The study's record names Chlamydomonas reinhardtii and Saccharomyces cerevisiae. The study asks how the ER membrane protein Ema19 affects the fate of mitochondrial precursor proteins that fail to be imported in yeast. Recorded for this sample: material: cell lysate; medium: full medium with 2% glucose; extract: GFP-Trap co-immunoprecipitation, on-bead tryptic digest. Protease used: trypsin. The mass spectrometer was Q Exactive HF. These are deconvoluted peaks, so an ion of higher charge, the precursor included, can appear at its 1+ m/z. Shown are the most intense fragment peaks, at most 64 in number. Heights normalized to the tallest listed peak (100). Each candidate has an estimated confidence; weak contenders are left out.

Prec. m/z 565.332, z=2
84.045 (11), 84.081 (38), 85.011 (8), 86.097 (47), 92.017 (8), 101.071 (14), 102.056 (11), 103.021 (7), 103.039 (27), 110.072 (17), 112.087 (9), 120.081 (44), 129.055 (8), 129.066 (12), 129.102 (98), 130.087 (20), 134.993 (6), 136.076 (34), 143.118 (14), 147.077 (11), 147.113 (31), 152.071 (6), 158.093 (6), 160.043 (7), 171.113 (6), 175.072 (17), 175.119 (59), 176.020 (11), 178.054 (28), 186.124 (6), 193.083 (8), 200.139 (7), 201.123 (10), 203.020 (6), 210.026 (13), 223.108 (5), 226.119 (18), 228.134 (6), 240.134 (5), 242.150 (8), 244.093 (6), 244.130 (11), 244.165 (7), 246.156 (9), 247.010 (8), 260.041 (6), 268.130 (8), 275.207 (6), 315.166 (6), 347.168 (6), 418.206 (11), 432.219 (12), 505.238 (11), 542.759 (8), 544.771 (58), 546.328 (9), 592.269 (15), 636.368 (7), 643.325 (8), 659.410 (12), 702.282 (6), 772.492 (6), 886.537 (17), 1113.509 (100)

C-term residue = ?
The residue is lysine (K).

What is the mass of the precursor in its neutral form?
Neutral mass = 2 × (m/z − 1.00728) = 1128.649 Da.

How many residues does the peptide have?
Peptide length = 10 residues.

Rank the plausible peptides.
DKNLLAEAKK
Chance of being right: 0.99
Could also be: -

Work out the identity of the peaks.
- imm(E-18), 84.045
- imm(K-17), 84.081
- imm(L/I), 86.097
- imm(E), 102.056
- y(1)-18, 129.102
- y(1)-17, 130.087
- y(1), 147.113
- b(2)-18, 226.119
- b(2), 244.130
- y(2), 275.207
- y(5), 546.328
- y(6), 659.410
- y(7), 772.492
- y(8), 886.537